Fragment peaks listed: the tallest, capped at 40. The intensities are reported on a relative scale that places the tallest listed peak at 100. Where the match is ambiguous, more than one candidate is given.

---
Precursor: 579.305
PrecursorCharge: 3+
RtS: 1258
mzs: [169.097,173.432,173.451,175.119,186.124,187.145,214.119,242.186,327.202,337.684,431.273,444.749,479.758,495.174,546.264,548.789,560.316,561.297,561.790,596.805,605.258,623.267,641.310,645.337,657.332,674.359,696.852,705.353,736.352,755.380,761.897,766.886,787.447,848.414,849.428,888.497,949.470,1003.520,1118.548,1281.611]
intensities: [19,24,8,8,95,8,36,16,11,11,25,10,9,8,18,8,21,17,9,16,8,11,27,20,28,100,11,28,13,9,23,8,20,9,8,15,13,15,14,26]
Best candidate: NVLKYDDTINEQRK 0.99
Formula: C74H122N22O26
Calculated mass: 1734.8901 Da
Matched intensity: 70%
Cleavages seen: 10 of 13
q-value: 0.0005
Organism: Clostridioides difficile
Neutral mass: 1734.893 Da
Order taken from the database: N1-V2, Q12-K14
Peaks accounted for:
mz,ion
431.273,y3
560.316,y4
674.359,y5
337.684,y5(2+)
787.447,y6
888.497,y7
444.749,y7(2+)
1003.520,y8
1118.548,y9
1281.611,y10
641.310,y10(2+)
705.353,y11(2+)
761.897,y12(2+)
214.119,b2
327.202,b3
848.414,b7
949.470,b8
657.332,y5-NH3
186.124,a2
242.186,internal LK
495.174,internal YDDT

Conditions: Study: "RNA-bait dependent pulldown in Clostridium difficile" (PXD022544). Taxonomy: Clostridioides difficile 630. Experimental condition: strain: 630; material: cell lysate; extract: RNA-bait pull-down eluate (streptavidin beads). Peptides were generated by digestion with trypsin. Fragmentation was carried out by HCD, with Orbitrap Fusion as the instrument.